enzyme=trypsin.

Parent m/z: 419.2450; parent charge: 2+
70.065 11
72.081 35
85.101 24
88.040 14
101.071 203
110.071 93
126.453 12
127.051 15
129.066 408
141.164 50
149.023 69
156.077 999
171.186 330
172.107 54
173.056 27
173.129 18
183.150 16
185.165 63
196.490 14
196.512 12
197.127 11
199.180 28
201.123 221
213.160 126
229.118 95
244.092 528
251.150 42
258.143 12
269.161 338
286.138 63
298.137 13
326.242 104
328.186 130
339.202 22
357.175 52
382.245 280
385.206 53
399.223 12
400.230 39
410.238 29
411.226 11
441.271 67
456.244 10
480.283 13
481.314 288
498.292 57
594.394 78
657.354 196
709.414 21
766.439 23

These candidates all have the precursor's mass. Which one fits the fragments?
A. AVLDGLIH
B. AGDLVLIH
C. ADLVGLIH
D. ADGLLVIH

B. For the b and y ions, the match counts are 6 for A, 11 for B, 6 for C and 7 for D.

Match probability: 99%
Fragment assignments: 72.081 = V immonium | 88.040 = D immonium | 101.071 = a2 | 110.071 = H immonium | 129.066 = b2 | 156.077 = y1 | 173.056 = GD internal | 185.165 = LV-CO internal | 201.123 = DL-CO internal | 213.160 = LV internal | 229.118 = DL internal | 244.092 = b3 | 251.150 = y2-H2O | 269.161 = y2 | 286.138 = GDL internal | 326.242 = LVL internal | 328.186 = DLV internal | 357.175 = b4 | 382.245 = y3 | 385.206 = GDLV internal | 410.238 = prec-H2O²⁺ | 441.271 = DLVL internal | 456.244 = b5 | 481.314 = y4 | 594.394 = y5 | 709.414 = y6 | 766.439 = y7